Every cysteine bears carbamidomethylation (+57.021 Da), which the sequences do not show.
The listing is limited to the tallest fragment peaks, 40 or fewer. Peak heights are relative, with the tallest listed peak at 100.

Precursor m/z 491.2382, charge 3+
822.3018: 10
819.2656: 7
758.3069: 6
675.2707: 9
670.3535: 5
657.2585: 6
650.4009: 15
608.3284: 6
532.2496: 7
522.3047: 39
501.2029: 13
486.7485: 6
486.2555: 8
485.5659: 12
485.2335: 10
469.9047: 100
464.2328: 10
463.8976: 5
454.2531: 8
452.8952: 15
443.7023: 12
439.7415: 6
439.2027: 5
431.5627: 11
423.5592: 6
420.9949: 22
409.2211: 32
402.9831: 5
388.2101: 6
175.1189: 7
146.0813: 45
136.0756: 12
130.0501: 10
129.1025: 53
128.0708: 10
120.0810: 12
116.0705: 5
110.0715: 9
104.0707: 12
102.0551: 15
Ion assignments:
y1 175.12
y3 409.22
y4 522.30
y5 650.40
y8²⁺ 486.26
y11³⁺ 452.90
b4 501.20
b6 675.27
b7 822.30
b9²⁺ 532.25
y8-CH4SO²⁺ 454.25
b6-H2O 657.26
b7-CH4SO 758.31
precursor-CH4SO³⁺ 469.90
precursor-H2O³⁺ 485.23
precursor-NH3³⁺ 485.57
imm F 120.08
Best candidate: DNRDSSM(+15.99)KLSFR (prob. 99%)
Modifications: oxidation on M7 | Molecular formula: C59H98N20O22S | Mass error: +2.9 ppm | Backbone bonds with an ion: 7 of 11 | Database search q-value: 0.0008 | Protein match: Chromogranin-A (CHGA, P10645) | Protein's organism: Homo sapiens | Order not shown by the fragments: N2-D4, S10-F11

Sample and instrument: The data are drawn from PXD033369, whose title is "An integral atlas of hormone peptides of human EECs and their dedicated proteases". Sampled organism(s): Homo sapiens. Sample details: genotype: wild type. Prep note: protease digestion skipped. Instrument | Orbitrap Exploris 480.